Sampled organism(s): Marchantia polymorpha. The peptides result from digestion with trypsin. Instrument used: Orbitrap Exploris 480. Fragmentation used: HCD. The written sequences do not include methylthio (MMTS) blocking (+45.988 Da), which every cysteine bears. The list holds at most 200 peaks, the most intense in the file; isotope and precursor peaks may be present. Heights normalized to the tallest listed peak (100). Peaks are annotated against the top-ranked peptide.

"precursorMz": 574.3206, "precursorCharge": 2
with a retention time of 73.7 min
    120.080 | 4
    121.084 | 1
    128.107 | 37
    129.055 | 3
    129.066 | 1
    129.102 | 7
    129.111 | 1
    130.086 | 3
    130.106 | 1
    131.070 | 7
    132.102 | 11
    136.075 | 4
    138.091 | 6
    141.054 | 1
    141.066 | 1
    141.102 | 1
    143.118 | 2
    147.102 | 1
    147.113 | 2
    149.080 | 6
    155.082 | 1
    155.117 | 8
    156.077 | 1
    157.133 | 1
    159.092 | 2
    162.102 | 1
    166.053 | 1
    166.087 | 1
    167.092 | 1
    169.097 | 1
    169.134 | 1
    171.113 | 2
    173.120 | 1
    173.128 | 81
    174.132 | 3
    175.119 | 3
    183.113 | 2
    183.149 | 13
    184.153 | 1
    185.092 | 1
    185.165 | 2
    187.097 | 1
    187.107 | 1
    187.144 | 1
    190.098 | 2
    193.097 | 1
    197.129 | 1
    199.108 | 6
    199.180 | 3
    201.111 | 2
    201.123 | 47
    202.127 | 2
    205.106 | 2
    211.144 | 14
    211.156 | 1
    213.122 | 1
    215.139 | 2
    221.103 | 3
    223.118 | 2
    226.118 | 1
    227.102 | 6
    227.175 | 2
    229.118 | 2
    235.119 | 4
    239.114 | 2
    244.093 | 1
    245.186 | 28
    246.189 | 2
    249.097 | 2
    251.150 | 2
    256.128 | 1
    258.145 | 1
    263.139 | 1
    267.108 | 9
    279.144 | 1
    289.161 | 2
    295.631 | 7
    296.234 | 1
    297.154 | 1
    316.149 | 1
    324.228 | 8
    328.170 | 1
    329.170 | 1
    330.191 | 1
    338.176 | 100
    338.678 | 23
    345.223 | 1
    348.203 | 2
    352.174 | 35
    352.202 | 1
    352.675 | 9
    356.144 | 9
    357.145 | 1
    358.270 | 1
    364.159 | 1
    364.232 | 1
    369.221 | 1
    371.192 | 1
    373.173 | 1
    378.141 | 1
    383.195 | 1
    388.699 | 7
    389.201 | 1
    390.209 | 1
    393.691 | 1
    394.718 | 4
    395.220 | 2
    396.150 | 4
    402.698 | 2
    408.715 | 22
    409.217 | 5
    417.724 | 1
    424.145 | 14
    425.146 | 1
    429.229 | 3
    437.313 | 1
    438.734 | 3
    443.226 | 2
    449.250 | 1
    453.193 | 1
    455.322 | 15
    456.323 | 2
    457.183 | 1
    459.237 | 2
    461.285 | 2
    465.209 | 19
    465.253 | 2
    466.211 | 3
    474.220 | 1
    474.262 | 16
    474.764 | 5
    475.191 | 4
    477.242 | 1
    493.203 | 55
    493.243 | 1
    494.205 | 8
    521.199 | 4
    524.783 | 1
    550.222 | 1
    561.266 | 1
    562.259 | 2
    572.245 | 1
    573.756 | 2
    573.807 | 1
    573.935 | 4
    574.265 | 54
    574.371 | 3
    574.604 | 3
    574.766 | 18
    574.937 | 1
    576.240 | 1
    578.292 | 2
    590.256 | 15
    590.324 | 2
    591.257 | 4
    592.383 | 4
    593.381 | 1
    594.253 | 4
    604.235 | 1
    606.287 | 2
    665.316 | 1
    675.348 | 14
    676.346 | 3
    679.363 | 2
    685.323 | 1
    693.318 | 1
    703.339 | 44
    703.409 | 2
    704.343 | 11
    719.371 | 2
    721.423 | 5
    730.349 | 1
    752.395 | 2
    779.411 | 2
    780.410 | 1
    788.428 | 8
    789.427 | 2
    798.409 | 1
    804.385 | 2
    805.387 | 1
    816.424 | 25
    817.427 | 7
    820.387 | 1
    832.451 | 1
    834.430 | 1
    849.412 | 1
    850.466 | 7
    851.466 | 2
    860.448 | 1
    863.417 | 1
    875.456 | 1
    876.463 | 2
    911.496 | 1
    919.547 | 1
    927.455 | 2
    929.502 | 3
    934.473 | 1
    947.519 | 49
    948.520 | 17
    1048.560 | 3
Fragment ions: 132.102 y1 +L; 245.186 y2 +L; 358.270 y3 +I; 455.322 y4 +P; 592.383 y5 +H; 721.423 y6 +E; 850.466 y7 +E; 947.519 y8 +P; 474.262 y8²⁺; 1048.560 y9 +T; 524.783 y9²⁺; 201.123 b2 +VT; 693.318 b6; 227.175 y2-H2O; 437.313 y4-H2O; 703.409 y6-H2O; 832.451 y7-H2O; 929.502 y8-H2O; 465.253 y8-H2O²⁺; 183.113 b2-H2O; 443.226 b8-H2O²⁺; 173.128 a2; 324.228 internal PIL; 348.203 internal HPI; 356.144 internal PEE; 364.159 internal EHP; 378.141 internal EEH-H2O; 396.150 internal EEH; 461.285 internal HPIL; 477.242 internal EHPI; 493.203 internal PEEH; 590.256 internal PEEHP; 703.339 internal PEEHPI; 174.132 a2 M+1; 202.127 b2 M+1; 246.189 y2 M+1; 357.145 internal PEE M+1; 456.323 y4 M+1; 474.764 y8²⁺ M+1; 494.205 internal PEEH M+1; 591.257 internal PEEHP M+1; 593.381 y5 M+1; 704.343 internal PEEHPI M+1; 851.466 y7 M+1; 948.520 y8 M+1
Candidates, best first:
- VTPEEHPILL (confident, 99%)
Modifications: none
Calculated monoisotopic mass: 1146.6285 Da
Matched intensity: 41%
Peptide ends: one end was not made by the enzyme